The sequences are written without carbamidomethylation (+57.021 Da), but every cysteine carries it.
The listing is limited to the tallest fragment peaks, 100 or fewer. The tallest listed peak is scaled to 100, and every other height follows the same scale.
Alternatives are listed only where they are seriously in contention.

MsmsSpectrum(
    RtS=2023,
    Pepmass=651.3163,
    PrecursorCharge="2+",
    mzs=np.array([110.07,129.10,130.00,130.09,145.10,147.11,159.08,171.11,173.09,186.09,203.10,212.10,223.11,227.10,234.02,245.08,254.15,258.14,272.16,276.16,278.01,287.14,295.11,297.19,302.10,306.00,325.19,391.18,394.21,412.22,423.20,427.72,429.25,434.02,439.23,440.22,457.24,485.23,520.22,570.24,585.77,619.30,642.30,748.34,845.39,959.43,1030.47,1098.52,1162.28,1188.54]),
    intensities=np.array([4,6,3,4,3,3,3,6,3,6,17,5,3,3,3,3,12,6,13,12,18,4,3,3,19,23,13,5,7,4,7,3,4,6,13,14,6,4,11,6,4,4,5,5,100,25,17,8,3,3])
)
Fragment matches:
147.11,y1 +K
276.16,y2 +E
391.18,y3 +D
520.22,y4 +E
619.30,y5 +V
748.34,y6 +E
845.39,y7 +P
423.20,y7 2+
959.43,y8 +N
1030.47,y9 +A
1188.54,y11 +GT
171.11,b2 +LG
272.16,b3 +T
457.24,b5 +AN
129.10,y1-H2O
130.09,y1-NH3
258.14,y2-H2O
585.77,y11-H2O 2+
254.15,b3-H2O
325.19,b4-H2O
439.23,b5-H2O
440.22,b5-NH3
429.25,a5
642.30,parent-H2O 2+
145.10,int TA-CO
159.08,int GT
173.09,int TA
186.09,int AN
212.10,int NP
227.10,int PE
245.08,int ED
287.14,int TAN
570.24,int PEVED
What it could be:
* LGTANPEVEDEK (high)
Modified residues: none
Theoretical neutral mass: 1300.6147 Da
Error: +2.6 ppm
Intensity explained: 72%
Bonds covered: 11 of 11
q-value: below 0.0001
Residues the ladder does not order: none

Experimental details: The sample was prepared from Arabidopsis thaliana. Recorded for this sample: strain: Columbia-0; genotype: wild type. The peptides result from digestion with trypsin. Fragmentation: HCD; instrument: Q Exactive HF.